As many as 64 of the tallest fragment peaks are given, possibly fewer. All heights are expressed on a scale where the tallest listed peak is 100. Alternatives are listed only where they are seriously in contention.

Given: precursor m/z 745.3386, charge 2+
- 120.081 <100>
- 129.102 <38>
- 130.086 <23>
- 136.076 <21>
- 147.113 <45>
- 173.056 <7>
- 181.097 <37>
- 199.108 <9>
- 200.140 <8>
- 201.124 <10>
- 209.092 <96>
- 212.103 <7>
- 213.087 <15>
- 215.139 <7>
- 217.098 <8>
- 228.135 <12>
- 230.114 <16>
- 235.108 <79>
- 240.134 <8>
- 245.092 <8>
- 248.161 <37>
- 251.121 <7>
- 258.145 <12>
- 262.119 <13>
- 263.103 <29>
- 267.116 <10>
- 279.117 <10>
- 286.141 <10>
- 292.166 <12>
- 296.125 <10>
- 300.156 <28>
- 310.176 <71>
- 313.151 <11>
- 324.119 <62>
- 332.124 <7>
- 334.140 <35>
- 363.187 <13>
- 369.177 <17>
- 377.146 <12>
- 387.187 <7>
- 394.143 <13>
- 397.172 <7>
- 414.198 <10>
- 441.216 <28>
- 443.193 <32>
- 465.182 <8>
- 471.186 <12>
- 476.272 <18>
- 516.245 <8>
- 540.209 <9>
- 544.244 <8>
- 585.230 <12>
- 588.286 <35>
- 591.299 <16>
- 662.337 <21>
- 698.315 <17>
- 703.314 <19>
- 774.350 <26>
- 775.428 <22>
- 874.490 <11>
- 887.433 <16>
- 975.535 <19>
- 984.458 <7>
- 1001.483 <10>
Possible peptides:
1) EPDFNLADFMYK: very high
Formula: C69H96N14O21S
Precursor mass error: +2.1 ppm
Bonds covered: 8 of 11
Species: Treponema denticola
Peak identities: y1 (147.113), y2 (310.176), y3 (441.216), y4 (588.286), y5 (703.314), y6 (774.350), y7 (887.433), y8 (1001.483), y1-H2O (129.102), y1-NH3 (130.086), y2-H2O (292.166), y8-NH3 (984.458), b2-H2O (209.092), b3-H2O (324.119), b4-H2O (471.186), b5-H2O (585.230), b6-H2O (698.315), a2 (199.108), internal NL-CO (200.140), internal PD (213.087), internal NL (228.135), internal DF-CO (235.108), internal FM-CO (251.121), internal FN (262.119), internal DF (263.103), internal FM (279.117), internal LAD (300.156), internal ADF (334.140), internal DFN (377.146), internal DFM (394.143), internal NLAD (414.198), internal ADFM (465.182), imm. F (120.081), imm. Y (136.076)

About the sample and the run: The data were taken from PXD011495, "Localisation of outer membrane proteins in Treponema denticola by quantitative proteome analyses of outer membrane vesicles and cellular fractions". In terms of species, the sample is from Treponema denticola ATCC 35405. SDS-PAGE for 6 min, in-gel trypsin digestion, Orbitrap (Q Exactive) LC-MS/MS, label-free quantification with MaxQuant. Experimental condition: strain: ATCC 35405. Protease for the digest: trypsin. Spectra were acquired by HCD fragmentation; the instrument was Q Exactive.